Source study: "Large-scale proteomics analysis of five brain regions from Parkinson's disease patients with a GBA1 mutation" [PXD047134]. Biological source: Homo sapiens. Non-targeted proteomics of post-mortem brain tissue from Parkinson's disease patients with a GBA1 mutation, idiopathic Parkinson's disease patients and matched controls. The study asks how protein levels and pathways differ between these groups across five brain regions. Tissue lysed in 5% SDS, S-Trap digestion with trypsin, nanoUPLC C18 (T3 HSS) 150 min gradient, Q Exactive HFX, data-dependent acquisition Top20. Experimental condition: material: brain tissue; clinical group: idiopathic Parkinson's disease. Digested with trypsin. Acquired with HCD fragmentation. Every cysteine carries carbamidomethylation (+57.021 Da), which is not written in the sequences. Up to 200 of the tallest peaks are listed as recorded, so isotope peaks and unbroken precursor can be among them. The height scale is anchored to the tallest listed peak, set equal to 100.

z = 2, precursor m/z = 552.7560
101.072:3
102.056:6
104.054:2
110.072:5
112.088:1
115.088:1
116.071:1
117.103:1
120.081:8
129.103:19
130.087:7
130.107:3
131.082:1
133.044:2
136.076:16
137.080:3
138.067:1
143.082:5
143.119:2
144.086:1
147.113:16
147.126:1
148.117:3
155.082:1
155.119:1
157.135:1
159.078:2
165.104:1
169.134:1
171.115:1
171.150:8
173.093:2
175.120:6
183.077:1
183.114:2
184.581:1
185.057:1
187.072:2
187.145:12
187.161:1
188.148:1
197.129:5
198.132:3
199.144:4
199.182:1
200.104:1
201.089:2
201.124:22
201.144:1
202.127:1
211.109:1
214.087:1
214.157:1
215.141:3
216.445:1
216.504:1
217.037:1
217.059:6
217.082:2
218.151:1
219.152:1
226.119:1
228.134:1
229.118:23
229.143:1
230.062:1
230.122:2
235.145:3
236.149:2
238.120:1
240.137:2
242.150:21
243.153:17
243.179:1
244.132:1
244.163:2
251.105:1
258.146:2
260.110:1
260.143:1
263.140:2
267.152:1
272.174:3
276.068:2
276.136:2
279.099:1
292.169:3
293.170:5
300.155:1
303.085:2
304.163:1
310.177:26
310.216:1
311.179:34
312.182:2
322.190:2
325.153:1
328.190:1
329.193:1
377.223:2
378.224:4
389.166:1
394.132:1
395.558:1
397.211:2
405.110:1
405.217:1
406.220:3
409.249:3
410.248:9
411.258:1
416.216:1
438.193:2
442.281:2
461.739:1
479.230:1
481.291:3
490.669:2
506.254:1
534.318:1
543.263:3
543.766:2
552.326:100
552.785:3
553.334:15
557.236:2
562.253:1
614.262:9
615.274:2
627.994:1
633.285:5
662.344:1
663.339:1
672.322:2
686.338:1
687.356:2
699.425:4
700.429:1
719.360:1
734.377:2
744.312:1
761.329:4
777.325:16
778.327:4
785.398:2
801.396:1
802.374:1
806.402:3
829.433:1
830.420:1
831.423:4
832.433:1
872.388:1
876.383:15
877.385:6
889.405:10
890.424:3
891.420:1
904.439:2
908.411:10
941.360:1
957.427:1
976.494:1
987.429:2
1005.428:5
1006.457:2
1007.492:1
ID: VEVYGCSYK, high
Modifications: only the fixed ones
Elemental formula: C49H73N11O16S
Matched intensity: 31%
From protein: Contactin-associated protein-like 5 (CNTNAP5, Q8WYK1)
Protein positions: 169-177
Protein's organism: Homo sapiens
Neutral mass: 1103.497 Da
Order taken from the database: none
Fragment assignments:
m/z 102.056: E immonium
m/z 129.103: y1-H2O
m/z 130.087: y1-NH3
m/z 130.107: y1-H2O M+1
m/z 133.044: C(cam) immonium
m/z 136.076: Y immonium
m/z 137.080: Y immonium M+1
m/z 147.113: y1
m/z 148.117: y1 M+1
m/z 201.124: a2
m/z 202.127: a2 M+1
m/z 211.109: b2-H2O
m/z 229.118: b2
m/z 230.122: b2 M+1
m/z 292.169: y2-H2O
m/z 310.177: y2
m/z 328.190: b3
m/z 389.166: y6 2+
m/z 397.211: y3
m/z 557.236: y4
m/z 614.262: y5
m/z 777.325: y6
m/z 778.327: y6 M+1
m/z 876.383: y7
m/z 877.385: y7 M+1
m/z 987.429: y8-H2O
m/z 1005.428: y8